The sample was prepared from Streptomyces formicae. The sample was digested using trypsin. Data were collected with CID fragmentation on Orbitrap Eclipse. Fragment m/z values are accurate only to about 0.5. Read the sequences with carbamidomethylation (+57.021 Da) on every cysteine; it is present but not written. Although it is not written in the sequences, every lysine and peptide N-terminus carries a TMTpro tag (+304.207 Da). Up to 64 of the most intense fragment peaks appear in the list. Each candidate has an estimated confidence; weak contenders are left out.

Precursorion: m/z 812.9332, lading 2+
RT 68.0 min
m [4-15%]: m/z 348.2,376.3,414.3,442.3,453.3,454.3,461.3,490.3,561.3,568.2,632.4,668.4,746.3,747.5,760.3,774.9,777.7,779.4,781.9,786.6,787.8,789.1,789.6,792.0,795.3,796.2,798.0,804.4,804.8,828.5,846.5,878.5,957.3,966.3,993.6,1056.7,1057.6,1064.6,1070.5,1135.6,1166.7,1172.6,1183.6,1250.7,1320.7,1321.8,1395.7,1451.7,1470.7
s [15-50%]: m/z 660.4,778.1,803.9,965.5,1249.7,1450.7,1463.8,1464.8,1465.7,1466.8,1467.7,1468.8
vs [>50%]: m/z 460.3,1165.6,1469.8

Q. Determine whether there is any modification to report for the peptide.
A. No modifications to list.

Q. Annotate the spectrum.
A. [(348.2, "a1"), (376.3, "b1"), (442.3, "y4-H2O"), (460.3, "y4"), (461.3, "y4 13C"), (490.3, "b2"), (561.3, "b3"), (632.4, "y6 or a4"), (660.4, "b4"), (747.5, "b5"), (779.4, "y7"), (803.9, "prec-H2O++"), (828.5, "b6-H2O"), (846.5, "b6"), (878.5, "y8"), (965.5, "y9"), (993.6, "b7"), (1064.6, "y10"), (1135.6, "y11"), (1165.6, "b9"), (1166.7, "b9 13C"), (1249.7, "y12"), (1250.7, "y12 13C"), (1321.8, "b11"), (1450.7, "b12"), (1451.7, "b12 13C")]

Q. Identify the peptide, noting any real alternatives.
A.
1) ANAVSVFGDGVER 99%